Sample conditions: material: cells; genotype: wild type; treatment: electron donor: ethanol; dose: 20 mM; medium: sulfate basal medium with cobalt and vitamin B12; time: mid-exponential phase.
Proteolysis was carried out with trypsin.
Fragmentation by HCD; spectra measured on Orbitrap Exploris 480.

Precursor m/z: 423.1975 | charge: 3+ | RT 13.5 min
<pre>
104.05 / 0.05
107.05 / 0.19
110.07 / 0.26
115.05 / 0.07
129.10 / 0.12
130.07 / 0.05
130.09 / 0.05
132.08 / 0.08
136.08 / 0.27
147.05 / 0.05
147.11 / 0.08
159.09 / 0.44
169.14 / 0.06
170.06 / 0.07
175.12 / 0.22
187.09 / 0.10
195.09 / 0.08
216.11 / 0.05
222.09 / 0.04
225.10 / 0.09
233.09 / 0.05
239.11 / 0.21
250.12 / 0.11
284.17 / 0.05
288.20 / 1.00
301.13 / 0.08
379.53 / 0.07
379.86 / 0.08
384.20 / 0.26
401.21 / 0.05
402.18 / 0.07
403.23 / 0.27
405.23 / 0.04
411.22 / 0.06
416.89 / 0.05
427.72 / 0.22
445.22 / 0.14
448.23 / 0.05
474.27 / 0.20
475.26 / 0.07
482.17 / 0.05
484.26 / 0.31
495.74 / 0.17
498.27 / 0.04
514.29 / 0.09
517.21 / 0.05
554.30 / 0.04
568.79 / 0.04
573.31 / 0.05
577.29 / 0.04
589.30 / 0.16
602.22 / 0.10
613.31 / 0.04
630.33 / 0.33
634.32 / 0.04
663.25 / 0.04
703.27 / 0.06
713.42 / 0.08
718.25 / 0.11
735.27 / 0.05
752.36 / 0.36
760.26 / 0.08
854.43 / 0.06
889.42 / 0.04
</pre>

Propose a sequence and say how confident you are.
NYTHYDADIR
Confidence: 0.99

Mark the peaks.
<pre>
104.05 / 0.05 none
107.05 / 0.19 none
110.07 / 0.26 Imm-H
115.05 / 0.07 none
129.10 / 0.12 none
130.07 / 0.05 none
130.09 / 0.05 none
132.08 / 0.08 none
136.08 / 0.27 Imm-Y
147.05 / 0.05 none
147.11 / 0.08 none
159.09 / 0.44 none
169.14 / 0.06 none
170.06 / 0.07 none
175.12 / 0.22 y1
187.09 / 0.10 none
195.09 / 0.08 none
216.11 / 0.05 none
222.09 / 0.04 none
225.10 / 0.09 none
233.09 / 0.05 none
239.11 / 0.21 internal TH
250.12 / 0.11 a2
284.17 / 0.05 none
288.20 / 1.00 y2
301.13 / 0.08 none
379.53 / 0.07 none
379.86 / 0.08 none
384.20 / 0.26 none
401.21 / 0.05 none
402.18 / 0.07 internal YTH
403.23 / 0.27 y3
405.23 / 0.04 none
411.22 / 0.06 none
416.89 / 0.05 none
427.72 / 0.22 none
445.22 / 0.14 y7(2+)
448.23 / 0.05 none
474.27 / 0.20 y4
475.26 / 0.07 none
482.17 / 0.05 none
484.26 / 0.31 none
495.74 / 0.17 y8(2+)
498.27 / 0.04 none
514.29 / 0.09 none
517.21 / 0.05 internal THYD
554.30 / 0.04 none
568.79 / 0.04 none
573.31 / 0.05 none
577.29 / 0.04 none
589.30 / 0.16 y5
602.22 / 0.10 none
613.31 / 0.04 none
630.33 / 0.33 none
634.32 / 0.04 none
663.25 / 0.04 none
703.27 / 0.06 none
713.42 / 0.08 none
718.25 / 0.11 none
735.27 / 0.05 none
752.36 / 0.36 y6
760.26 / 0.08 none
854.43 / 0.06 none
889.42 / 0.04 y7
</pre>
Apparently also in the isolation window: GGWLSHGQGVNR (3+), giving 115.05 = b2, 301.13 = b3, 573.31 = y5, 630.33 = y6, 854.43 = y8